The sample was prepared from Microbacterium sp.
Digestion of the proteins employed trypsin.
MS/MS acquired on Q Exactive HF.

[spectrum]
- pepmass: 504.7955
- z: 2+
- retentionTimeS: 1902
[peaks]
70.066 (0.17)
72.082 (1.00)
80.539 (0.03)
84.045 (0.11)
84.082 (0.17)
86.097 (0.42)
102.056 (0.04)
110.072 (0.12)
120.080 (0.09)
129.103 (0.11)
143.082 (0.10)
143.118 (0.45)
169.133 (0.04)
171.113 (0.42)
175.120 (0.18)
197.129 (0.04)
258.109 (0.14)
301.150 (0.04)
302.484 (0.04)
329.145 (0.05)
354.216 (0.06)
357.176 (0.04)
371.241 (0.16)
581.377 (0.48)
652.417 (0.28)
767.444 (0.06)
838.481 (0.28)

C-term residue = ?
The residue is arginine (R).

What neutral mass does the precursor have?
The value is 1007.576 Da, the product of (m/z − 1.00728) and 2.

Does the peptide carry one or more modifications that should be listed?
No, none to report.

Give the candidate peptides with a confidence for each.
1. VAADAPIPVR (0.99)

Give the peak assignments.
[(70.066, "immonium P"), (72.082, "immonium V"), (86.097, "immonium L/I"), (143.082, "int(AA)"), (143.118, "a(2)"), (169.133, "int(PV-CO)"), (171.113, "b(2)"), (175.120, "y(1)"), (197.129, "int(PV)"), (258.109, "int(AAD)"), (329.145, "int(AADA)"), (354.216, "y(3)-NH3"), (357.176, "b(4)"), (371.241, "y(3)"), (581.377, "y(5)"), (652.417, "y(6)"), (767.444, "y(7)"), (838.481, "y(8)")]

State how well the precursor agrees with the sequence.
Referenced to the computed m/z of 504.7955, the error is +0.1 ppm.

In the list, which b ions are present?
b2 and b4.

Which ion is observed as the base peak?
m/z 72.082 is immonium V: the immonium ion of valine.

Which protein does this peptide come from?
Glycosyltransferase family 2 protein (F6W70_12285, A0AAD3X2A7, Microbacterium maritypicum), residues 67 to 76.